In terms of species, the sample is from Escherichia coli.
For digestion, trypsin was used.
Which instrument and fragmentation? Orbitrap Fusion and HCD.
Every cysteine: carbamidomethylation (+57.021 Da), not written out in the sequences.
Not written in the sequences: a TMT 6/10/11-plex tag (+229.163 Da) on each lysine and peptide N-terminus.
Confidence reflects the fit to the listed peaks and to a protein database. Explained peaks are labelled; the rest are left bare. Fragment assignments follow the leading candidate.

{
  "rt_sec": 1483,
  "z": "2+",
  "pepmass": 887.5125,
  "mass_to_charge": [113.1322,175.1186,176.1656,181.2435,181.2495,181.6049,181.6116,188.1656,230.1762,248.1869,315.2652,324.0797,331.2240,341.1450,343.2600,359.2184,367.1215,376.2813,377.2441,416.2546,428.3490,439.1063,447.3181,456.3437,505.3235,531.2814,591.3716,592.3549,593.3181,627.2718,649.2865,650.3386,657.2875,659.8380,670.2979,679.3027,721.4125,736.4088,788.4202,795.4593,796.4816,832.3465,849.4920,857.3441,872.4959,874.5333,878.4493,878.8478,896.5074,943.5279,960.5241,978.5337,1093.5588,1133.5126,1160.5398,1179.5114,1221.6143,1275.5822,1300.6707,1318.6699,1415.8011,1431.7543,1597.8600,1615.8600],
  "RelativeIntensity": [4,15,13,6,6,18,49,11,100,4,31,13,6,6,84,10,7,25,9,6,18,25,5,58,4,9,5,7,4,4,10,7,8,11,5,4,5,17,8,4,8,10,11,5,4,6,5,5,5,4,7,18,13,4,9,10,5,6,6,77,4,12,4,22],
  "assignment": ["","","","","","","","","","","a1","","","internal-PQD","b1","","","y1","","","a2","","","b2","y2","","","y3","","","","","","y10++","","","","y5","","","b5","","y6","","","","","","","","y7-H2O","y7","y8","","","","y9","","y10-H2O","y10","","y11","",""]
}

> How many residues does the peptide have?
It has 12 residues.

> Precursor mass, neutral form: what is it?
The m/z less the proton mass (1.00728), all multiplied by 2, is 1773.010 Da.

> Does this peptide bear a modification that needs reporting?
Negative.

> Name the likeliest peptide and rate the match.
#1 IIPQDELGSSEK - 99%

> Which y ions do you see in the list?
y1, y2, y3, y5, y6, y7, y8, y9, y10 and y11.

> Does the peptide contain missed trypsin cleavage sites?
No, none.